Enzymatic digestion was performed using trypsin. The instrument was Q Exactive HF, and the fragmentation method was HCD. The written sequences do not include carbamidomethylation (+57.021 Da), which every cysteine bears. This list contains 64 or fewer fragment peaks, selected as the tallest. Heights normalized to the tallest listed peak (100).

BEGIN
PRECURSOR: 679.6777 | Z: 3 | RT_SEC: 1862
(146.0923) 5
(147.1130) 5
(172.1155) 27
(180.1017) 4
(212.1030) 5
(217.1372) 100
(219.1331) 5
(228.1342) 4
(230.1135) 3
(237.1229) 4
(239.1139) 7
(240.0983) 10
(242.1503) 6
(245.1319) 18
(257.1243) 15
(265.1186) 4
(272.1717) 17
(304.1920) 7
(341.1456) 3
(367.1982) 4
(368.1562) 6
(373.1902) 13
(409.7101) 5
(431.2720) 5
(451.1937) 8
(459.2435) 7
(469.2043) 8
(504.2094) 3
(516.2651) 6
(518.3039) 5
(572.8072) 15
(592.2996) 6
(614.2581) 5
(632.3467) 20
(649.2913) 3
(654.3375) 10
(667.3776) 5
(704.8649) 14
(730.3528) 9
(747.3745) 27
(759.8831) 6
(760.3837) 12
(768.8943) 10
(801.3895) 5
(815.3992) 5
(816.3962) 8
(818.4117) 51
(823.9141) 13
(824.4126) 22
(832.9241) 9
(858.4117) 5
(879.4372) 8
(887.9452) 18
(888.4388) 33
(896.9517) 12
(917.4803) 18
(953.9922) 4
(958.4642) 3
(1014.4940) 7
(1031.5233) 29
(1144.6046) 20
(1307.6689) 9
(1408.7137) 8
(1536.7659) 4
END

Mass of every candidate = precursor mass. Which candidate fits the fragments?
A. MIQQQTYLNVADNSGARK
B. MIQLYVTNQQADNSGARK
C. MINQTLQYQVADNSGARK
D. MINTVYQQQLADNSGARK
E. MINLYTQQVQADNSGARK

A = MIQQQTYLNVADNSGARK.

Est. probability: 99%
What each peak is:
  217.1372 a2
  818.4117 y8
  888.4388 y16-NH3(2+)
  1031.5233 y10
  747.3745 y7
  824.4126 y15-NH3(2+)
  632.3467 y6
  1144.6046 y11
  917.4803 y9
  887.9452 y16-H2O(2+)
  245.1319 b2
  257.1243 internal QQ
  572.8072 y11(2+)
  704.8649 y13(2+)
  373.1902 b3
  823.9141 y15-H2O(2+)
  760.3837 y14-NH3(2+)
  896.9517 y16(2+)
  654.3375 y12(2+)
  768.8943 y14(2+)
  1307.6689 y12
  832.9241 y15(2+)
  730.3528 b6
  1408.7137 y13
  459.2435 y9(2+)
  1014.4940 y10-NH3
  516.2651 y10(2+)
  759.8831 y14-H2O(2+)
  242.1503 internal IQ
  409.7101 y8(2+)
  801.3895 y8-NH3
  518.3039 y5
  431.2720 y4
  147.1130 y1
  212.1030 internal QT-H2O
  265.1186 internal TY
  1536.7659 y14
  237.1229 internal TY-CO
  228.1342 internal LN
  230.1135 internal QT